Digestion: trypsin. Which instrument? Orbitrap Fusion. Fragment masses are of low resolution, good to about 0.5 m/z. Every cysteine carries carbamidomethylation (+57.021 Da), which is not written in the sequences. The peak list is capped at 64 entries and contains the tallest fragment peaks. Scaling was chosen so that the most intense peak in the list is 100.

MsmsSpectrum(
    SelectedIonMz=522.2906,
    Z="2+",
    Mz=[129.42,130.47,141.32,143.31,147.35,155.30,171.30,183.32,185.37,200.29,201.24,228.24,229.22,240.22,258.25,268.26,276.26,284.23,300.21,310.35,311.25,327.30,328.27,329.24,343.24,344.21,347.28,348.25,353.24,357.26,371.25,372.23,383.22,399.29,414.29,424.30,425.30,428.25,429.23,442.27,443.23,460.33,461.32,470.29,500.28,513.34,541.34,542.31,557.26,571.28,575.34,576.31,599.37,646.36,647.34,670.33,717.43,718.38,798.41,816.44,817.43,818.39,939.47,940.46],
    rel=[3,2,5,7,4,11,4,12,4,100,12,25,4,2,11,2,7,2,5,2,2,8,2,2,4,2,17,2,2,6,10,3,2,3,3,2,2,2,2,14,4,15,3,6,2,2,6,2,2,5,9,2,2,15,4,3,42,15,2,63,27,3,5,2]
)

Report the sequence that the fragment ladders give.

Precursor at m/z 522.2906 and 2+, hence neutral mass 1042.567 Da.

From the C-terminus, the y series, with water plus one proton (19.018) as its origin:
y2 276.26: +257.24 = maybe A + W, or C(+57.02) + P, or E + K/Q, or R + T; order not shown
y3 347.28: +71.02 = A
y4 460.33: +113.05 = L/I
y5 575.34: +115.01 = D
y6 646.36: +71.02 = A
y7 717.43: +71.07 = A
y8 816.44: +99.01 = V
From the last y ion to the whole peptide (MH+): 227.13 = maybe A + R, or K/Q + V, or L/I + N; order not shown

We read the b series from the N-terminus, starting from a proton (1.007):
b2 228.24: +227.23 = maybe A + R, or K/Q + V, or L/I + N; order not shown
b3 327.30: +99.06 = V

That gives [227.23 Da]VAADLA[257.24 Da]; these steps do not settle the rest. L is written for L/I.

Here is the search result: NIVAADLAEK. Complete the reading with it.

227.23: NI, 227.127 by calculation
257.24: EK, 257.138 by calculation
Calculated mass 1042.566 Da; observed 1042.567 Da.

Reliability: near certain
Assignments: 276.26 (y2), 347.28 (y3), 460.33 (y4), 575.34 (y5), 646.36 (y6), 717.43 (y7), 816.44 (y8), 228.24 (b2), 327.30 (b3), 258.25 (y2-H2O), 329.24 (y3-H2O), 442.27 (y4-H2O), 557.26 (y5-H2O), 310.35 (b3-NH3), 200.29 (a2), 461.32 (y4 isotope), 576.31 (y5 isotope), 647.34 (y6 isotope), 718.38 (y7 isotope), 817.43 (y8 isotope)